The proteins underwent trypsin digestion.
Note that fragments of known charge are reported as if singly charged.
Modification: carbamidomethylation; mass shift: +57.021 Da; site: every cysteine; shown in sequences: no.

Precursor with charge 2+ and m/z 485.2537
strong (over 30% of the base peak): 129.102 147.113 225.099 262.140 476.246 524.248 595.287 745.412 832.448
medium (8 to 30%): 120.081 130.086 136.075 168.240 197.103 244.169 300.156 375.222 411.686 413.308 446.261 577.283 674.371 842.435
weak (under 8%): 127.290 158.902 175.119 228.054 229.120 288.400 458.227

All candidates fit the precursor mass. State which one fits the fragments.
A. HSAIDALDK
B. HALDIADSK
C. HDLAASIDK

Select A (HSAIDALDK). Number of matched b and y ions: 10 for A, 2 for B and 5 for C.

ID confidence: confident, 99%
Peak labels: {"147.113": "y1", "262.140": "y2", "375.222": "y3", "446.261": "y4", "674.371": "y6", "745.412": "y7", "832.448": "y8", "225.099": "b2", "524.248": "b5", "595.287": "b6", "129.102": "y1-H2O", "130.086": "y1-NH3", "577.283": "b6-H2O", "197.103": "a2", "476.246": "prec-H2O 2+", "229.120": "int. ID", "300.156": "int. AID"}